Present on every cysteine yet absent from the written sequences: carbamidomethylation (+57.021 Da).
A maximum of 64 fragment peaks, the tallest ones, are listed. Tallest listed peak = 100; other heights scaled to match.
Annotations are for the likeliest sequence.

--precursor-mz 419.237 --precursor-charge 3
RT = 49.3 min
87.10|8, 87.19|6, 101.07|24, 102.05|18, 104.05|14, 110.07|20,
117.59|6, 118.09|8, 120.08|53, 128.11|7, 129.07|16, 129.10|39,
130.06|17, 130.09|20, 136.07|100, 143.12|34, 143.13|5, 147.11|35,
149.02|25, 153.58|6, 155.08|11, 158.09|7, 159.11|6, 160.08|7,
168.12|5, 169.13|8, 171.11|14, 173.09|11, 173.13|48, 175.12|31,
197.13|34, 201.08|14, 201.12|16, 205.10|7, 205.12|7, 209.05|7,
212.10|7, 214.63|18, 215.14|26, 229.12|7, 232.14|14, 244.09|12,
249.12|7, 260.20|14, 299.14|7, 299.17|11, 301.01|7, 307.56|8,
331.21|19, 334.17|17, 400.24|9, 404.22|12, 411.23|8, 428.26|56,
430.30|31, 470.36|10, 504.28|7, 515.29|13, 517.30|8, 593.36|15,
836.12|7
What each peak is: 101.07 immonium Q; 143.12 a2; 158.09 y1-NH3; 171.11 b2; 175.12 y1; 214.63 y4²⁺; 232.14 y2; 299.17 b3; 331.21 y3; 411.23 y4-NH3; 428.26 y4; 515.29 y5
Interpretation: AVQTLDISPVGR (99%)
Formula: C54H94N16O18
Calculated monoisotopic mass: 1254.6932 Da
Bonds covered: 7 of 11
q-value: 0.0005
Protein match: Putative NiFe hydrogenase large subunit (NITMOv2_1640, A0A088NAA0)
Protein positions: 2-13
Species: Nitrospira moscoviensis
Observed mass: 1254.689 Da

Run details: Species sampled: Nitrospira moscoviensis. Sample conditions: run type: fraction series; strain: M-1; genome: NZ_CP011801.1; material: cells; medium: NOB mineral salts medium with nitrite; setting: membrane bioreactor, steady state; extract: soluble protein fraction, high pH reversed-phase fractionated; fraction: high pH fraction 4. Protease for the digest: trypsin. The measurements were made on Q Exactive.